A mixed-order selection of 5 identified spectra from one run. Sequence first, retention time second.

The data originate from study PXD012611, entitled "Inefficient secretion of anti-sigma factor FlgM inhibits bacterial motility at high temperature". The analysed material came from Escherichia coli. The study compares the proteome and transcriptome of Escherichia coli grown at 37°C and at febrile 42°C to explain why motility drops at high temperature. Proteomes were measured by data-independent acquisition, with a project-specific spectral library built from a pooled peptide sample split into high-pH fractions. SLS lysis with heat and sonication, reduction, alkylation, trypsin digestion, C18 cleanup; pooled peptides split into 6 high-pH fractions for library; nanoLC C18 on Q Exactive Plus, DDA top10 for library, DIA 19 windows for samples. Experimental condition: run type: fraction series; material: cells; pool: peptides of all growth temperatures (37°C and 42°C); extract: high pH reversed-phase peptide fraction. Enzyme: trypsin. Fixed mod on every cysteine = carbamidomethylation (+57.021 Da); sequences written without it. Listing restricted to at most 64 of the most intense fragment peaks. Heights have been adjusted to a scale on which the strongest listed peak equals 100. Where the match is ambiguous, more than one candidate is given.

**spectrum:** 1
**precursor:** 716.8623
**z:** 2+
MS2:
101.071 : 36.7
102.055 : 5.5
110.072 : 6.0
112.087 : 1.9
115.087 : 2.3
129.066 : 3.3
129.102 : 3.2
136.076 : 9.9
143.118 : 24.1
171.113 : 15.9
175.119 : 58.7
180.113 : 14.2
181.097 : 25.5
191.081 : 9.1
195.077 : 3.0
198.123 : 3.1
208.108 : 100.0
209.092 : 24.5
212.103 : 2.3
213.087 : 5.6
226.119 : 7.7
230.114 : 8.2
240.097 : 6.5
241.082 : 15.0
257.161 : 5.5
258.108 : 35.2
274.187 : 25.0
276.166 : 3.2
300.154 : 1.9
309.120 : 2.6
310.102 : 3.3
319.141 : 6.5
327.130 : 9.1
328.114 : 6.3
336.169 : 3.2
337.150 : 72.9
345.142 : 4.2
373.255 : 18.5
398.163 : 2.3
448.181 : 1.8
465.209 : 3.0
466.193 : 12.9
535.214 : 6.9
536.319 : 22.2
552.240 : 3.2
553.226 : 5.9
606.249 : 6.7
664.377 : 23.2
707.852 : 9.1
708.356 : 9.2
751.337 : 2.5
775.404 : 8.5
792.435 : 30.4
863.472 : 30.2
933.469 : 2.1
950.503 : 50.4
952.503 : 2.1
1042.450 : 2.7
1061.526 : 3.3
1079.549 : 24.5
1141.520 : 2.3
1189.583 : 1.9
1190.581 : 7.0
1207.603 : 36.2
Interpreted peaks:
ion	m/z
b(2)-18	208.108
b(3)-17	337.150
y(1)	175.119
y(8)	950.503
a(1)	101.071
y(10)	1207.603
int QE	258.108
y(6)	792.435
y(7)	863.472
y(2)	274.187
y(9)	1079.549
b(2)-17	209.092
y(5)	664.377
y(4)	536.319
y(3)	373.255
b(4)-17	466.193
imm(Y)	136.076
prec-18^2+ M+1	708.356
int QES-18	327.130
prec-18^2+	707.852
y(6)-17	775.404
int QE-28	230.114
b(2)	226.119
y(10)-17	1190.581
int QE-18	240.097
b(5)-17	553.226
imm(E)	102.055
y(2)-17	257.161
int QES	345.142
b(3)-18	336.169
b(5)-18	552.240
a(2)	198.123
b(4)-18	465.209
b(9)-18	1042.450
b(7)-18	751.337
b(10)-18	1141.520
y(8)-17	933.469
imm(R-17)	112.087
Rank 1: QPQESAQQYVVR
Est. probability: 99%
Lower-ranked matches: none
RT: 25.1 min

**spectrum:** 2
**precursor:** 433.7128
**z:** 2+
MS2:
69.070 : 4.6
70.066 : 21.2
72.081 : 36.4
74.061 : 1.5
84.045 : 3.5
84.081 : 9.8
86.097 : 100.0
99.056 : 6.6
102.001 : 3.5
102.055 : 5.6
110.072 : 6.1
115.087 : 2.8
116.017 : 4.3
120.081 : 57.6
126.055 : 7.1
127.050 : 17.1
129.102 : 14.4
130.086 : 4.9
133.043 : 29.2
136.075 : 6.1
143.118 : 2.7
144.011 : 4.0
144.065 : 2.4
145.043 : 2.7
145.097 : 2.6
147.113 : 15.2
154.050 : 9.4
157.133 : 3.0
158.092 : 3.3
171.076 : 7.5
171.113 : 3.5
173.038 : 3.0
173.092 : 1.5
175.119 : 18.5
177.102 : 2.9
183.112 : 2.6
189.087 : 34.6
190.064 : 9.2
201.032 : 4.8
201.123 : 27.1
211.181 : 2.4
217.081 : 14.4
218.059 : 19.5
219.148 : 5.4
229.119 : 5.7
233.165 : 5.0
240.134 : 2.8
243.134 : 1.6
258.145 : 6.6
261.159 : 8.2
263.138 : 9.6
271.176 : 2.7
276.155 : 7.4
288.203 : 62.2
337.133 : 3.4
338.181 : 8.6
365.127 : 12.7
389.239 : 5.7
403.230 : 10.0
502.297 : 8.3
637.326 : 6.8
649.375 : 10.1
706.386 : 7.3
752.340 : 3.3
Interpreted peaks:
ion	m/z
imm(L/I)	86.097
y(2)	288.203
imm(F)	120.081
imm(V)	72.081
a(1)	133.043
int DI-28	201.123
b(2)	218.059
y(1)	175.119
b(3)	365.127
y(3)	403.230
a(2)	190.064
y(4)	502.297
y(6)	706.386
int DI	229.119
a(3)	337.133
y(1)-17	158.092
y(2)-17	271.176
Rank 1: CGFVDIR
Est. probability: 99%
Lower-ranked matches: none
RT: 36.7 min

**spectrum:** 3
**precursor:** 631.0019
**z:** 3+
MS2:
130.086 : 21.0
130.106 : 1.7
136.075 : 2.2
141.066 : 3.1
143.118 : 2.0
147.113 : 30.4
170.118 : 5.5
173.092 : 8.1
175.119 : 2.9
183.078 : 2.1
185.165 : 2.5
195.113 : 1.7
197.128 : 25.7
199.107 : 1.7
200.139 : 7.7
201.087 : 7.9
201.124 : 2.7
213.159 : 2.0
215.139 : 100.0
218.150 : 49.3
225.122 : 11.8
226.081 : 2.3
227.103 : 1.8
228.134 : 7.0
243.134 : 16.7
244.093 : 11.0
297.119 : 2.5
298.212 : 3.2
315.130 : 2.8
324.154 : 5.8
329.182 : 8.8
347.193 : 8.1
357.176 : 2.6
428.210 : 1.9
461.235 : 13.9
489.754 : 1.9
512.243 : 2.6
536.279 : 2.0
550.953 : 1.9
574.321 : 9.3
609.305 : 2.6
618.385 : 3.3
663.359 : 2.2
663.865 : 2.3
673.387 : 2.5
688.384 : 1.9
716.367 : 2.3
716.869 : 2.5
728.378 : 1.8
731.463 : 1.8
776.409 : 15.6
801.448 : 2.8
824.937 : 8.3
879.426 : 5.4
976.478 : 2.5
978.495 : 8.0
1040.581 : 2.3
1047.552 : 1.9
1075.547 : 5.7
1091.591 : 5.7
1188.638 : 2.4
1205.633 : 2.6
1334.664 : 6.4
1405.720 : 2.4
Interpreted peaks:
ion	m/z
a(2)	215.139
y(2)	218.150
y(1)	147.113
y(1)-17	130.086
b(2)	243.134
y(15)^2+	776.409
y(4)	461.235
b(2)-18	225.122
int NE	244.093
y(5)	574.321
y(3)-18	329.182
y(16)^2+	824.937
y(3)	347.193
int EA-28	173.092
int EA	201.087
y(2)-18	200.139
int IN	228.134
int PPE	324.154
y(8)	801.448
int NEA	315.130
y(2)-17	201.124
int PEER	512.243
int INE	357.176
int NEA-18	297.119
y(6)	673.387
int VI-28	185.165
y(11)	1040.581
int NE-18	226.081
y(13)^2+ M+1	663.865
y(13)^2+	663.359
int EA-18	183.078
int VI	213.159
int PE	227.103
int PP	195.113
int PE-28	199.107
Rank 1: ELPPEERPAAGAVINEAK
Est. probability: 99%
Lower-ranked matches: none
RT: 34.3 min

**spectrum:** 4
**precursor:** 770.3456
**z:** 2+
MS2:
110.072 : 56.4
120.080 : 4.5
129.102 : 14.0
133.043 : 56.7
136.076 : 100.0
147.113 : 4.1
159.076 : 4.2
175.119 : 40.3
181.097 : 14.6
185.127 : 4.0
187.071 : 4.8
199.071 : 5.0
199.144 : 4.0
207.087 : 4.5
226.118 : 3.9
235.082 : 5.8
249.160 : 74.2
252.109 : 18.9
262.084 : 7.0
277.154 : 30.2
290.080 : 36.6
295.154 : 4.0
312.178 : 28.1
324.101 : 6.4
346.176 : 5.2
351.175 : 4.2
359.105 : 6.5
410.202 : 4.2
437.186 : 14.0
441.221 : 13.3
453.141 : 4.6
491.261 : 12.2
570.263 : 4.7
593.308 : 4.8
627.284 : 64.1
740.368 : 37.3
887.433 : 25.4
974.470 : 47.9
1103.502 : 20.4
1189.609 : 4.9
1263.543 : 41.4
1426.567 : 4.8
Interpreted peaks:
ion	m/z
imm(Y)	136.076
a(2)	249.160
y(5)	627.284
imm(C(cam))	133.043
imm(H)	110.072
y(8)	974.470
y(10)	1263.543
y(1)	175.119
y(6)	740.368
int CE	290.080
b(2)	277.154
y(2)	312.178
y(7)	887.433
y(9)	1103.502
b(3)	437.186
y(3)	441.221
int CE-28	262.084
int YC	324.101
int GE	187.071
y(4)	570.263
int YCE	453.141
imm(F)	120.080
int GE-28	159.076
y(2)-17	295.154
Rank 1: IYCESFLGEEHR
Est. probability: 99%
Lower-ranked matches: none
RT: 36.1 min

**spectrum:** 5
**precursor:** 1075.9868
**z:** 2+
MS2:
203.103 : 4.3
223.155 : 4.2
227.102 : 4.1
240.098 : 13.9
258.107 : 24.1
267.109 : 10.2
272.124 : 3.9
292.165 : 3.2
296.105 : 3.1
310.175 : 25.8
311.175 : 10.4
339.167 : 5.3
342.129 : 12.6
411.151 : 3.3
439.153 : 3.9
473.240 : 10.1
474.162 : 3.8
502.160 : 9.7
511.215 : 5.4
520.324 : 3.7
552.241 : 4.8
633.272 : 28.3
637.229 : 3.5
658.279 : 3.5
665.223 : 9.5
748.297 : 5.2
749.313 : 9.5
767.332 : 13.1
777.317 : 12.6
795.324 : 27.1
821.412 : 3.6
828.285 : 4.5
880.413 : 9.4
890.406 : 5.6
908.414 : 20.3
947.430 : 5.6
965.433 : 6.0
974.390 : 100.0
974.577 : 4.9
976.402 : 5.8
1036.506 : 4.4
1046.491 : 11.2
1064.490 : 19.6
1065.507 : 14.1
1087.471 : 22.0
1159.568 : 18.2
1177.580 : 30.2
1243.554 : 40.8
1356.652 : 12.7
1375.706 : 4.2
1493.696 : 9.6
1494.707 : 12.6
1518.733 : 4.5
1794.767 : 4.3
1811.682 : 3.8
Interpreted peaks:
ion	m/z
y(7)	974.390
y(10)	1243.554
b(11)	1177.580
y(4)	633.272
b(7)	795.324
y(2)	310.175
b(2)	258.107
y(8)	1087.471
b(8)	908.414
b(10)	1064.490
b(11)-18	1159.568
b(2)-18	240.098
a(7)	767.332
y(11)	1356.652
int PED	342.129
y(12) M+1	1494.707
b(7)-18	777.317
b(10)-18	1046.491
int EH	267.109
y(3)	473.240
int PEDC	502.160
y(12)	1493.696
int PEDCY	665.223
a(8)	880.413
b(9)	965.433
b(8)-18	890.406
y(16)^2+	947.430
b(5)-18	511.215
b(3)-18	339.167
y(5)	748.297
b(14)	1518.733
int PEDCYY	828.285
a(10)	1036.506
y(15)	1794.767
int PE	227.102
int GDEH	439.153
int VGD	272.124
b(6)	658.279
y(2)-18	292.165
Rank 1: EQVGDEHIGVIPEDCYYK
Est. probability: 99%
Lower-ranked matches: none
RT: 46.0 min